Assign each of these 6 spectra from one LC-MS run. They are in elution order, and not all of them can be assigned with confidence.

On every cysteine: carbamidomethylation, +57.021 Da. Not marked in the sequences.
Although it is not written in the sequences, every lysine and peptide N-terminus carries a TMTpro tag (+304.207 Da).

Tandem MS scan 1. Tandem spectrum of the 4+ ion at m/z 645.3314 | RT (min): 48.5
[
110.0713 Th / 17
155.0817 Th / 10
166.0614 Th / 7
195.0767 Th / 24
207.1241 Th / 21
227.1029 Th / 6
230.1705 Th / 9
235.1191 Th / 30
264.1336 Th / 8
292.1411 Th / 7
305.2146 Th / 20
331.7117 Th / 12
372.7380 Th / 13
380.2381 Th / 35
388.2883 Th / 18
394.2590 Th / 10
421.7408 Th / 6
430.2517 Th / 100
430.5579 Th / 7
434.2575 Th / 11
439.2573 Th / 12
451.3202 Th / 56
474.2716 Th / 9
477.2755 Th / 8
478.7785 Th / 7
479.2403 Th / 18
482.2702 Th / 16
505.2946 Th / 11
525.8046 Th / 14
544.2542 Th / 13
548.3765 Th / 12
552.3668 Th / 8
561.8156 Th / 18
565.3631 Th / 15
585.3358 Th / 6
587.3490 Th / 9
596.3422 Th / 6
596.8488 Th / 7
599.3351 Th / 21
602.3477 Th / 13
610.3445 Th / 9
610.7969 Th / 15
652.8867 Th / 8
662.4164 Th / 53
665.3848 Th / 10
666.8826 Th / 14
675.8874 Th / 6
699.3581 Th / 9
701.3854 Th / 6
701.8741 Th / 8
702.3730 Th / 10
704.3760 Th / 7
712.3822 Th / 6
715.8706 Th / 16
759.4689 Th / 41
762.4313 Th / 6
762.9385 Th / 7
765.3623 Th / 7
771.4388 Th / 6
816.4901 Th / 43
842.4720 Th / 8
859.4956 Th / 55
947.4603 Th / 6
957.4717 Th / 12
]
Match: RTLS(+79.97)DPPS(+79.97)PLPHGPPNK
Confidence: 85%
Next best: RT(+79.97)LSDPPS(+79.97)PLPHGPPNK (15%)
These differ only in where the modification sits.
Molecular formula: C96[13C]14H180N26[15N]4O36P2; Backbone bonds with an ion: 8 of 16; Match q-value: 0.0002
Peak assignments, assuming the first:
[
110.0713 Th / 17 H immonium
155.0817 Th / 10 GP internal
166.0614 Th / 7 none
195.0767 Th / 24 none
207.1241 Th / 21 PH-28 internal
227.1029 Th / 6 none
230.1705 Th / 9 none
235.1191 Th / 30 PH internal
264.1336 Th / 8 none
292.1411 Th / 7 PHG internal
305.2146 Th / 20 cleaved tag
331.7117 Th / 12 y3(2+)
372.7380 Th / 13 b4-98(2+)
380.2381 Th / 35 y4(2+)
388.2883 Th / 18 none
394.2590 Th / 10 none
421.7408 Th / 6 none
430.2517 Th / 100 b5-98(2+)
430.5579 Th / 7 none
434.2575 Th / 11 none
439.2573 Th / 12 none
451.3202 Th / 56 y1
474.2716 Th / 9 none
477.2755 Th / 8 y6(2+)
478.7785 Th / 7 b6-98(2+)
479.2403 Th / 18 b5(2+)
482.2702 Th / 16 none
505.2946 Th / 11 none
525.8046 Th / 14 y7(2+)
544.2542 Th / 13 none
548.3765 Th / 12 none
552.3668 Th / 8 none
561.8156 Th / 18 none
565.3631 Th / 15 y2
585.3358 Th / 6 none
587.3490 Th / 9 none
596.3422 Th / 6 none
596.8488 Th / 7 none
599.3351 Th / 21 none
602.3477 Th / 13 none
610.3445 Th / 9 none
610.7969 Th / 15 none
652.8867 Th / 8 none
662.4164 Th / 53 y3
665.3848 Th / 10 y10-98(2+)
666.8826 Th / 14 none
675.8874 Th / 6 none
699.3581 Th / 9 none
701.3854 Th / 6 none
701.8741 Th / 8 none
702.3730 Th / 10 none
704.3760 Th / 7 none
712.3822 Th / 6 none
715.8706 Th / 16 b10-98(2+)
759.4689 Th / 41 y4
762.4313 Th / 6 y12-98(2+)
762.9385 Th / 7 y12-98(2+) M+1
765.3623 Th / 7 none
771.4388 Th / 6 none
816.4901 Th / 43 y5
842.4720 Th / 8 none
859.4956 Th / 55 b5-98
947.4603 Th / 6 none
957.4717 Th / 12 b5
]

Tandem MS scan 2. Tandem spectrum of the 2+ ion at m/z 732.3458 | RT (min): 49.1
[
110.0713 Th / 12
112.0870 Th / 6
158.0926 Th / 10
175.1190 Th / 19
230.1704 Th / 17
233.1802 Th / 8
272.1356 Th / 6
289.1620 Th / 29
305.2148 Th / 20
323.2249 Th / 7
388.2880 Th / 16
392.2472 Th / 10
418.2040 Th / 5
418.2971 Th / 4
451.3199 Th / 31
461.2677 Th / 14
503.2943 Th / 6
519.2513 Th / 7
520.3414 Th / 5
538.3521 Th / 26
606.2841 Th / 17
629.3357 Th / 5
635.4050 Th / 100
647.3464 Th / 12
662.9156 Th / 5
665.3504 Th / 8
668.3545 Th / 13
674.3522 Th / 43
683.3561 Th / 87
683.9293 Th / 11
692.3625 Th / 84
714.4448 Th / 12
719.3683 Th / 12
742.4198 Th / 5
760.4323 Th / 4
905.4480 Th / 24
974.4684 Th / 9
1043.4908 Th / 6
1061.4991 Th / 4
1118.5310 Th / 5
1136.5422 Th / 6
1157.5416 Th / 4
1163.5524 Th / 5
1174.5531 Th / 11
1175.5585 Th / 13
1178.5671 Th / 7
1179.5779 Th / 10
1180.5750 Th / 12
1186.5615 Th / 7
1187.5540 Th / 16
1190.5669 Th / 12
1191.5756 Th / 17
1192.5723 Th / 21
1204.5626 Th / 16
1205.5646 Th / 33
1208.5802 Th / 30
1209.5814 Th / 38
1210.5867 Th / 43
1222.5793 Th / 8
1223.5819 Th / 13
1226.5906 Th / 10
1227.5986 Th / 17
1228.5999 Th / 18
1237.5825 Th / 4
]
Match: SS(+79.97)WLSTEGGR
Confidence: 99%
Molecular formula: C53[13C]7H96N15[15N]2O23P; Backbone bonds with an ion: 8 of 9; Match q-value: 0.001
Peak assignments:
[
110.0713 Th / 12 none
112.0870 Th / 6 R-17 immonium
158.0926 Th / 10 y1-17
175.1190 Th / 19 y1
230.1704 Th / 17 none
233.1802 Th / 8 none
272.1356 Th / 6 y3-17
289.1620 Th / 29 y3
305.2148 Th / 20 cleaved tag
323.2249 Th / 7 none
388.2880 Th / 16 none
392.2472 Th / 10 b1
418.2040 Th / 5 y4
418.2971 Th / 4 none
451.3199 Th / 31 none
461.2677 Th / 14 b2-98
503.2943 Th / 6 none
519.2513 Th / 7 y5
520.3414 Th / 5 none
538.3521 Th / 26 none
606.2841 Th / 17 y6
629.3357 Th / 5 none
635.4050 Th / 100 none
647.3464 Th / 12 b3-98
662.9156 Th / 5 none
665.3504 Th / 8 none
668.3545 Th / 13 none
674.3522 Th / 43 none
683.3561 Th / 87 parent-98(2+)
683.9293 Th / 11 none
692.3625 Th / 84 none
714.4448 Th / 12 none
719.3683 Th / 12 y7
742.4198 Th / 5 none
760.4323 Th / 4 b4-98
905.4480 Th / 24 y8
974.4684 Th / 9 y9-98
1043.4908 Th / 6 none
1061.4991 Th / 4 none
1118.5310 Th / 5 none
1136.5422 Th / 6 none
1157.5416 Th / 4 none
1163.5524 Th / 5 none
1174.5531 Th / 11 none
1175.5585 Th / 13 none
1178.5671 Th / 7 none
1179.5779 Th / 10 none
1180.5750 Th / 12 none
1186.5615 Th / 7 none
1187.5540 Th / 16 none
1190.5669 Th / 12 none
1191.5756 Th / 17 none
1192.5723 Th / 21 none
1204.5626 Th / 16 none
1205.5646 Th / 33 none
1208.5802 Th / 30 none
1209.5814 Th / 38 none
1210.5867 Th / 43 none
1222.5793 Th / 8 none
1223.5819 Th / 13 none
1226.5906 Th / 10 none
1227.5986 Th / 17 none
1228.5999 Th / 18 none
1237.5825 Th / 4 none
]

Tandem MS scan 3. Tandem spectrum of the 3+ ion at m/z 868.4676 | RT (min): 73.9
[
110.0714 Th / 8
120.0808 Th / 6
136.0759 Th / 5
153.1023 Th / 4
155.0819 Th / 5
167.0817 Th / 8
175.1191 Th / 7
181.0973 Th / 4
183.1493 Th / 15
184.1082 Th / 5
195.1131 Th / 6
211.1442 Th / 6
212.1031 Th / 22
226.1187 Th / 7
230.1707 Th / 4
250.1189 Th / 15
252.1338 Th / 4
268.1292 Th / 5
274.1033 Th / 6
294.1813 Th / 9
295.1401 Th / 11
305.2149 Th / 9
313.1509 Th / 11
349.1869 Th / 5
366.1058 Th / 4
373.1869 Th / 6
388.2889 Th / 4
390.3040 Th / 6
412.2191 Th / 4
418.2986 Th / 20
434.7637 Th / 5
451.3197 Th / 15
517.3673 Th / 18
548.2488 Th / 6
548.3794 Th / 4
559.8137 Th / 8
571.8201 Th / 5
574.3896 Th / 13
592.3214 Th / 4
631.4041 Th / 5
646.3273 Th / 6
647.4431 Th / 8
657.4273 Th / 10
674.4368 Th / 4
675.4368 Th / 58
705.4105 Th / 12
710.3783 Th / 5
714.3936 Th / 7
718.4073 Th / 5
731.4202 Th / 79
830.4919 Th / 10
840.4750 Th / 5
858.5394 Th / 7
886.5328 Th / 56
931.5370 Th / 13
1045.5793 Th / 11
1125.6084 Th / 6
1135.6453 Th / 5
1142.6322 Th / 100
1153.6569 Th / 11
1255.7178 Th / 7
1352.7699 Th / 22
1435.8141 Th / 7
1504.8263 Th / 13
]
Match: LVGTPNPST(+79.97)PLPNTVPQFIAR
Confidence: 90%
Next best: LVGTPNPS(+79.97)TPLPNTVPQFIAR (5%)
These differ only in where the modification sits.
Molecular formula: C109[13C]7H189N28[15N]2O35P; Backbone bonds with an ion: 13 of 20; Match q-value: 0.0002
Peak assignments, assuming the first:
[
110.0714 Th / 8 none
120.0808 Th / 6 F immonium
136.0759 Th / 5 none
153.1023 Th / 4 none
155.0819 Th / 5 none
167.0817 Th / 8 none
175.1191 Th / 7 y1
181.0973 Th / 4 none
183.1493 Th / 15 PL-28 internal
184.1082 Th / 5 PN-28 internal
195.1131 Th / 6 none
211.1442 Th / 6 PL internal
212.1031 Th / 22 PN internal
226.1187 Th / 7 PQ internal
230.1707 Th / 4 none
250.1189 Th / 15 none
252.1338 Th / 4 none
268.1292 Th / 5 none
274.1033 Th / 6 none
294.1813 Th / 9 none
295.1401 Th / 11 TPN-18 internal
305.2149 Th / 9 cleaved tag
313.1509 Th / 11 TPN internal
349.1869 Th / 5 none
366.1058 Th / 4 PST(+79.97) internal
373.1869 Th / 6 PQF internal
388.2889 Th / 4 none
390.3040 Th / 6 a1
412.2191 Th / 4 PNTV internal
418.2986 Th / 20 b1
434.7637 Th / 5 none
451.3197 Th / 15 none
517.3673 Th / 18 b2
548.2488 Th / 6 none
548.3794 Th / 4 none
559.8137 Th / 8 none
571.8201 Th / 5 y10(2+)
574.3896 Th / 13 b3
592.3214 Th / 4 none
631.4041 Th / 5 none
646.3273 Th / 6 none
647.4431 Th / 8 a4
657.4273 Th / 10 b4-18
674.4368 Th / 4 none
675.4368 Th / 58 b4
705.4105 Th / 12 none
710.3783 Th / 5 none
714.3936 Th / 7 y6-17
718.4073 Th / 5 y13-98(2+)
731.4202 Th / 79 y6
830.4919 Th / 10 y7
840.4750 Th / 5 none
858.5394 Th / 7 a6
886.5328 Th / 56 b6
931.5370 Th / 13 y8
1045.5793 Th / 11 y9
1125.6084 Th / 6 y10-17
1135.6453 Th / 5 none
1142.6322 Th / 100 y10
1153.6569 Th / 11 b9-98
1255.7178 Th / 7 y11
1352.7699 Th / 22 y12
1435.8141 Th / 7 y13-98
1504.8263 Th / 13 none
]

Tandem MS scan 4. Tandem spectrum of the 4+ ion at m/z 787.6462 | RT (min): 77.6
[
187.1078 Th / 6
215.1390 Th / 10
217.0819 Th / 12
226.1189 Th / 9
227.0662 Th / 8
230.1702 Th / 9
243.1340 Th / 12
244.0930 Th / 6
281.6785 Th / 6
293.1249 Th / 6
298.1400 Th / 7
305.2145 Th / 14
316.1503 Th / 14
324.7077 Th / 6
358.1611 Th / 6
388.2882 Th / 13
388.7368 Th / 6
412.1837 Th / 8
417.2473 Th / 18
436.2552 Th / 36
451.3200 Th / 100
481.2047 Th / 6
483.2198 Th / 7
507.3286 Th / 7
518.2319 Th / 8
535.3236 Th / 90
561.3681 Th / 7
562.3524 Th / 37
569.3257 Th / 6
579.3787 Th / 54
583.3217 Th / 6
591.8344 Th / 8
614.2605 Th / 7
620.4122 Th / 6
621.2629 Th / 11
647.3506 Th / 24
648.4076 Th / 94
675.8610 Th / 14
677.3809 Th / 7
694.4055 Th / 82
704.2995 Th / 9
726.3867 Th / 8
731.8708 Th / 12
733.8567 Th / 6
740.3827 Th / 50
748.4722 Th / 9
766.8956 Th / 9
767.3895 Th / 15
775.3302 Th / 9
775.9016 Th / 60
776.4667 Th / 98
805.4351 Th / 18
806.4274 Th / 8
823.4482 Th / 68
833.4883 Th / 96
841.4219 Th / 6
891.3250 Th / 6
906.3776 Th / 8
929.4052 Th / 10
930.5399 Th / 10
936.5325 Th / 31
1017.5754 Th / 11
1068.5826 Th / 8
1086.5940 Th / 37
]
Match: MVIQGPSS(+79.97)PQGEAMVTDVLEDQK
Confidence: 95%
Molecular formula: C119[13C]14H222N29[15N]4O47PS2; Backbone bonds with an ion: 12 of 22; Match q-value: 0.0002
Peak assignments:
[
187.1078 Th / 6 none
215.1390 Th / 10 LE-28 internal
217.0819 Th / 12 TD internal
226.1189 Th / 9 PQ internal
227.0662 Th / 8 none
230.1702 Th / 9 none
243.1340 Th / 12 LE internal
244.0930 Th / 6 DQ internal
281.6785 Th / 6 y2-17(2+)
293.1249 Th / 6 none
298.1400 Th / 7 VTD-18 internal
305.2145 Th / 14 cleaved tag
316.1503 Th / 14 VTD internal
324.7077 Th / 6 none
358.1611 Th / 6 LED internal
388.2882 Th / 13 none
388.7368 Th / 6 none
412.1837 Th / 8 PQGE internal
417.2473 Th / 18 none
436.2552 Th / 36 b1
451.3200 Th / 100 y1
481.2047 Th / 6 none
483.2198 Th / 7 PQGEA internal
507.3286 Th / 7 a2
518.2319 Th / 8 none
535.3236 Th / 90 b2
561.3681 Th / 7 y2-18
562.3524 Th / 37 y2-17
569.3257 Th / 6 none
579.3787 Th / 54 y2
583.3217 Th / 6 none
591.8344 Th / 8 none
614.2605 Th / 7 PQGEAM internal
620.4122 Th / 6 a3
621.2629 Th / 11 none
647.3506 Th / 24 none
648.4076 Th / 94 b3
675.8610 Th / 14 none
677.3809 Th / 7 y3-17
694.4055 Th / 82 y3
704.2995 Th / 9 none
726.3867 Th / 8 none
731.8708 Th / 12 none
733.8567 Th / 6 none
740.3827 Th / 50 none
748.4722 Th / 9 a4
766.8956 Th / 9 none
767.3895 Th / 15 none
775.3302 Th / 9 none
775.9016 Th / 60 none
776.4667 Th / 98 b4
805.4351 Th / 18 y4-18
806.4274 Th / 8 y4-17
823.4482 Th / 68 y4
833.4883 Th / 96 b5
841.4219 Th / 6 none
891.3250 Th / 6 none
906.3776 Th / 8 none
929.4052 Th / 10 none
930.5399 Th / 10 b6
936.5325 Th / 31 y5
1017.5754 Th / 11 b7
1068.5826 Th / 8 none
1086.5940 Th / 37 b8-98
]

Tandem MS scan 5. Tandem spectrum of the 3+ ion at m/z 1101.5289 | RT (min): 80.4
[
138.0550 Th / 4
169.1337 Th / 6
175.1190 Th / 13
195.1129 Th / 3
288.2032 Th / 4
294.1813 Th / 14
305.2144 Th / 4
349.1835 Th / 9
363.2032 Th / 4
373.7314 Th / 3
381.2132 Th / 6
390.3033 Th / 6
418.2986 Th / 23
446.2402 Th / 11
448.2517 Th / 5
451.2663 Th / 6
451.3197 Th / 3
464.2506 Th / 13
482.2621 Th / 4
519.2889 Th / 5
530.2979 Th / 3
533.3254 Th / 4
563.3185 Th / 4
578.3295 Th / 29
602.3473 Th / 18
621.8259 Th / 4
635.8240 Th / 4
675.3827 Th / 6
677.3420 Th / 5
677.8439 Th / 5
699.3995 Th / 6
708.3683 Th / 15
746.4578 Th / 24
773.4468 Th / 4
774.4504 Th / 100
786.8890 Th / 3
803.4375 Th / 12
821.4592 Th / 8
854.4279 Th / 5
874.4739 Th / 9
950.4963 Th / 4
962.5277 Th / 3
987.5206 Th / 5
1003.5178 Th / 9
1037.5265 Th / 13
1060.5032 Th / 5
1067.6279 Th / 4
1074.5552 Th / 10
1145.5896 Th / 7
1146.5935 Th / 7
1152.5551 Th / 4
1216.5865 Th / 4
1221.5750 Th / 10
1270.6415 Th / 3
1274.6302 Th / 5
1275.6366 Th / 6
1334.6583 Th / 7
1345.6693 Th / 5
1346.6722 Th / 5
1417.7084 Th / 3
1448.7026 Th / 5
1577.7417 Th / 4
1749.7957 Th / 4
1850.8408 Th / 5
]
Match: ICPVPPVSTVTGDENIS(+79.97)DSEIEQYLR
Confidence: 99%
Molecular formula: C133[13C]7H226N33[15N]2O52PS; Backbone bonds with an ion: 13 of 25
Peak assignments:
[
138.0550 Th / 4 none
169.1337 Th / 6 none
175.1190 Th / 13 y1
195.1129 Th / 3 PP internal
288.2032 Th / 4 y2
294.1813 Th / 14 PVP internal
305.2144 Th / 4 cleaved tag
349.1835 Th / 9 none
363.2032 Th / 4 none
373.7314 Th / 3 none
381.2132 Th / 6 PPVS internal
390.3033 Th / 6 a1
418.2986 Th / 23 b1
446.2402 Th / 11 none
448.2517 Th / 5 none
451.2663 Th / 6 y3
451.3197 Th / 3 none
464.2506 Th / 13 none
482.2621 Th / 4 PPVST internal
519.2889 Th / 5 none
530.2979 Th / 3 none
533.3254 Th / 4 none
563.3185 Th / 4 none
578.3295 Th / 29 b2
602.3473 Th / 18 none
621.8259 Th / 4 none
635.8240 Th / 4 none
675.3827 Th / 6 b3
677.3420 Th / 5 none
677.8439 Th / 5 none
699.3995 Th / 6 none
708.3683 Th / 15 y5
746.4578 Th / 24 a4
773.4468 Th / 4 none
774.4504 Th / 100 b4
786.8890 Th / 3 none
803.4375 Th / 12 y6-18
821.4592 Th / 8 y6
854.4279 Th / 5 none
874.4739 Th / 9 none
950.4963 Th / 4 y7
962.5277 Th / 3 none
987.5206 Th / 5 none
1003.5178 Th / 9 none
1037.5265 Th / 13 y8
1060.5032 Th / 5 none
1067.6279 Th / 4 b7
1074.5552 Th / 10 none
1145.5896 Th / 7 none
1146.5935 Th / 7 none
1152.5551 Th / 4 y9
1216.5865 Th / 4 none
1221.5750 Th / 10 y10-98
1270.6415 Th / 3 none
1274.6302 Th / 5 none
1275.6366 Th / 6 none
1334.6583 Th / 7 y11-98
1345.6693 Th / 5 none
1346.6722 Th / 5 none
1417.7084 Th / 3 none
1448.7026 Th / 5 y12-98
1577.7417 Th / 4 y13-98
1749.7957 Th / 4 y15-98
1850.8408 Th / 5 y16-98
]

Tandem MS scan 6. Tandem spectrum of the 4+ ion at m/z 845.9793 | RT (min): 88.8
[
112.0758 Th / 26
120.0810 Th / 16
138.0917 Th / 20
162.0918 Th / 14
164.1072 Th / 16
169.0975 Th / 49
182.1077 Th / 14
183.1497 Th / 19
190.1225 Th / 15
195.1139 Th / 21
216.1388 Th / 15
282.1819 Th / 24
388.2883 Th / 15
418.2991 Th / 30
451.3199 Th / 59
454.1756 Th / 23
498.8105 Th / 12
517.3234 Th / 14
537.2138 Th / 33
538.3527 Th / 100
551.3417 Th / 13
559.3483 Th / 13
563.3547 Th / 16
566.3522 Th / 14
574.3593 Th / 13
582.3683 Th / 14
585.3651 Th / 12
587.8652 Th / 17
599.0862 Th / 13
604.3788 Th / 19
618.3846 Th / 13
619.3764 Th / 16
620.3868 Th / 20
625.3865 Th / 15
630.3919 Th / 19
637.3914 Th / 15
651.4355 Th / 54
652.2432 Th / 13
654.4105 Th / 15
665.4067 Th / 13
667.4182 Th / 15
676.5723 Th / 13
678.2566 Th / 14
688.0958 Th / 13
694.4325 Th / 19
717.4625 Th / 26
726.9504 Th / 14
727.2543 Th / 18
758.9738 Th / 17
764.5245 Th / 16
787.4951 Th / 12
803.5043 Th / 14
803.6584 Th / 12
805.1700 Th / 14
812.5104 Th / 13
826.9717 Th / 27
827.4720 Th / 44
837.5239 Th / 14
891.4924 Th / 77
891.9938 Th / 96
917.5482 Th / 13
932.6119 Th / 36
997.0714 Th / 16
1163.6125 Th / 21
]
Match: LWLEAMDGKEPIY(+79.97)TLPAIISK
Confidence: 50%
Next best: LWLEAMDGKEPIYT(+79.97)LPAIISK (45%)
These differ only in where the modification sits.
Peak assignments, assuming the first:
[
112.0758 Th / 26 none
120.0810 Th / 16 none
138.0917 Th / 20 none
162.0918 Th / 14 none
164.1072 Th / 16 none
169.0975 Th / 49 none
182.1077 Th / 14 none
183.1497 Th / 19 none
190.1225 Th / 15 none
195.1139 Th / 21 none
216.1388 Th / 15 none
282.1819 Th / 24 LPA internal
388.2883 Th / 15 none
418.2991 Th / 30 b1
451.3199 Th / 59 y1
454.1756 Th / 23 PIY(+79.97) internal
498.8105 Th / 12 none
517.3234 Th / 14 none
537.2138 Th / 33 none
538.3527 Th / 100 y2
551.3417 Th / 13 none
559.3483 Th / 13 none
563.3547 Th / 16 none
566.3522 Th / 14 none
574.3593 Th / 13 none
582.3683 Th / 14 none
585.3651 Th / 12 none
587.8652 Th / 17 none
599.0862 Th / 13 none
604.3788 Th / 19 b2
618.3846 Th / 13 none
619.3764 Th / 16 GKE internal
620.3868 Th / 20 none
625.3865 Th / 15 none
630.3919 Th / 19 none
637.3914 Th / 15 none
651.4355 Th / 54 y3
652.2432 Th / 13 none
654.4105 Th / 15 none
665.4067 Th / 13 none
667.4182 Th / 15 none
676.5723 Th / 13 none
678.2566 Th / 14 none
688.0958 Th / 13 none
694.4325 Th / 19 none
717.4625 Th / 26 b3
726.9504 Th / 14 none
727.2543 Th / 18 none
758.9738 Th / 17 none
764.5245 Th / 16 y4
787.4951 Th / 12 none
803.5043 Th / 14 none
803.6584 Th / 12 none
805.1700 Th / 14 none
812.5104 Th / 13 none
826.9717 Th / 27 b9(2+)
827.4720 Th / 44 b9(2+) M+1
837.5239 Th / 14 none
891.4924 Th / 77 b10(2+)
891.9938 Th / 96 b10(2+) M+1
917.5482 Th / 13 b5
932.6119 Th / 36 y6
997.0714 Th / 16 none
1163.6125 Th / 21 b7
]

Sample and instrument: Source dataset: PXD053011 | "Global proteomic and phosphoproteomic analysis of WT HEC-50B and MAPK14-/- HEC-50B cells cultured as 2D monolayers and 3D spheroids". Sample from Homo sapiens. Digestion: trypsin. MS2 spectra: HCD, acquired on Orbitrap Exploris 480.